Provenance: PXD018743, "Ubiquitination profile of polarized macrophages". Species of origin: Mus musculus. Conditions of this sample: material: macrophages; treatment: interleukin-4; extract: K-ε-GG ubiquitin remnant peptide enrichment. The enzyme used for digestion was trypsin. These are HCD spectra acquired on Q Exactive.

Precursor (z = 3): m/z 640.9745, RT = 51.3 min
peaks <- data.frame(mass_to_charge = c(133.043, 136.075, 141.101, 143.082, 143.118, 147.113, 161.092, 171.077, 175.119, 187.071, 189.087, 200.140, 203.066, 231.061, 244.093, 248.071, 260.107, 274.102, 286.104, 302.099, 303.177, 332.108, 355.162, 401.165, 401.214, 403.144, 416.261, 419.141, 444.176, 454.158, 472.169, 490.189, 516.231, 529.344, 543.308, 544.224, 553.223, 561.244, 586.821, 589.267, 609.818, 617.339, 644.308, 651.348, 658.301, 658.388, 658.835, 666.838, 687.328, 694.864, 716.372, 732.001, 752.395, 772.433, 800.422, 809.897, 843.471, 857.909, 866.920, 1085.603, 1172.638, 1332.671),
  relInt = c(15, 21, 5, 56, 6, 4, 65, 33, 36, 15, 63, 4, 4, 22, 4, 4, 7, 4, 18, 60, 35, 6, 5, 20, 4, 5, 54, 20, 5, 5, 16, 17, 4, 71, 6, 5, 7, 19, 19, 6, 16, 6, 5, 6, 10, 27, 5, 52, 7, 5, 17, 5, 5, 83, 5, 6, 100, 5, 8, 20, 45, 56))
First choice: STDDAVC(+57.02)SK(+114.04)ANELLQR
Confidence: 0.99
Modified residues: carbamidomethylation on C7 and a diglycine remnant of ubiquitin on K9
Molecular formula: C76H129N25O31S
Monoisotopic mass: 1919.9007 Da
Error: +0.5 ppm
Bonds covered: 13 of 15
Protein: Nuclear pore complex protein Nup155 (Nup155, Q99P88)
Location: 868-883
Species: Mus musculus
Cleavage: one end was not made by the enzyme
Residues whose order the peaks leave open: S1-T2
Marked peaks:
843.471,y7
772.433,y6
529.344,y4
161.092,a2
189.087,b2
302.099,int. DDA
1332.671,y10
416.261,y3
666.838,y10++
1172.638,y9
175.119,y1
303.177,y2
171.077,b2-H2O
658.388,y5
231.061,int. DD
1085.603,y8
419.141,b4
401.165,int. DDAV
561.244,int. C(+57.02)SK(+114.04)A
586.821,y9++
286.104,b3-H2O
716.372,y11++
472.169,b5-H2O
133.043,imm(C(cam))
187.071,int. DA
866.920,y14++
260.107,int. VC(+57.02)
332.108,int. TDD
543.308,y8++
857.909,y14-H2O++
403.144,int. TDDA
203.066,int. DD-CO
401.214,int. SK(+114.04)A
244.093,int. NE
248.071,int. C(+57.02)S